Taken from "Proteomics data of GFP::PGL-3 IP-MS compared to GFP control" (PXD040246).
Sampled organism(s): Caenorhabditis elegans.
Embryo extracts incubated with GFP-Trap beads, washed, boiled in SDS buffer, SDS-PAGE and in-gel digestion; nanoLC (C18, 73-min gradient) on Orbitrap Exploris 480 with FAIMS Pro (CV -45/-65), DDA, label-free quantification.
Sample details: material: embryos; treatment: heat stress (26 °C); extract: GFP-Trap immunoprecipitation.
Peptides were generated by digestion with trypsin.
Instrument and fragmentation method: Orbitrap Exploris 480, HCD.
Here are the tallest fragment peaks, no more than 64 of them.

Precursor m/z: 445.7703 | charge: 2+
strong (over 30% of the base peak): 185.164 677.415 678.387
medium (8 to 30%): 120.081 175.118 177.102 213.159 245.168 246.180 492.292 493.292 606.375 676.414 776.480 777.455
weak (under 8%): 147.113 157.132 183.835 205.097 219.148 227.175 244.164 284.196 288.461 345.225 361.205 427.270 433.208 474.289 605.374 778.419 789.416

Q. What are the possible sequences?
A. LVGFLDVK [99%]

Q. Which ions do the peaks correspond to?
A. immonium F = 120.081, y1 = 147.113, GF-28 internal = 177.102, a2 = 185.164, GF internal = 205.097, b2 = 213.159, y2 = 246.180, y3 = 361.205, GFLD internal = 433.208, y4 = 474.289, y6 = 678.387, y7 = 777.455